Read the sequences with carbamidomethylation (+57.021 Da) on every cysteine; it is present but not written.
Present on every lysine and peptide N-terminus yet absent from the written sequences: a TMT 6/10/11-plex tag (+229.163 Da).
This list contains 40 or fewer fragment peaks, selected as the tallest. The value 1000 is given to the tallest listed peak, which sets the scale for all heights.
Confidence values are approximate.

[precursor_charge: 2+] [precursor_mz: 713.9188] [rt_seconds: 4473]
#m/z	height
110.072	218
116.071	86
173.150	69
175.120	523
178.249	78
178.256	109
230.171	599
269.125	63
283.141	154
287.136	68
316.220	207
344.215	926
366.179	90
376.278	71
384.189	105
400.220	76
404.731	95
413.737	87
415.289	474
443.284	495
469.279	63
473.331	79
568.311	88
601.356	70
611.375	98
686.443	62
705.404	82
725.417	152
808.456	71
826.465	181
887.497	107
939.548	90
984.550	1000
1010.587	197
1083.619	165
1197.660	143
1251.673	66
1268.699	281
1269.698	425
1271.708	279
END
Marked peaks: y9 (984.55), b1 (344.22), intact tag (230.17), y1 (175.12), b2 (443.28), a2 (415.29), a1 (316.22), b8 (1010.59), b6 (826.47), y10 (1083.62), PAN internal (283.14), b5 (725.42), y8 (887.50), PANT internal (384.19), b4 (611.38), b7 (939.55), PANTLA internal (568.31), precursor-NH3²⁺ (705.40), y3-NH3 (400.22), b6-H2O (808.46), y2-NH3 (287.14)
Putative peptide: NVPANTLAIER [99%]
Elemental formula: C59[13C]4H108N17[15N]O19
Precursor error: +6.1 ppm
Matched intensity: 71%
Bonds covered: 9 of 10
Source protein: Bifunctional protein GlmU (glmU, B8FY55)
Neutral mass: 1425.823 Da

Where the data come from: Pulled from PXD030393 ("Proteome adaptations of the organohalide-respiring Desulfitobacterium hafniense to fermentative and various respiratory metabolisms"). The sample was obtained from Desulfitobacterium hafniense DCB-2. Conditions of this sample: strain: DCB-2; material: cells; extract: OFF-Gel peptide fraction; fraction: 05. The protease used was trypsin. Fragmentation was carried out by HCD, with Orbitrap Fusion Lumos as the instrument.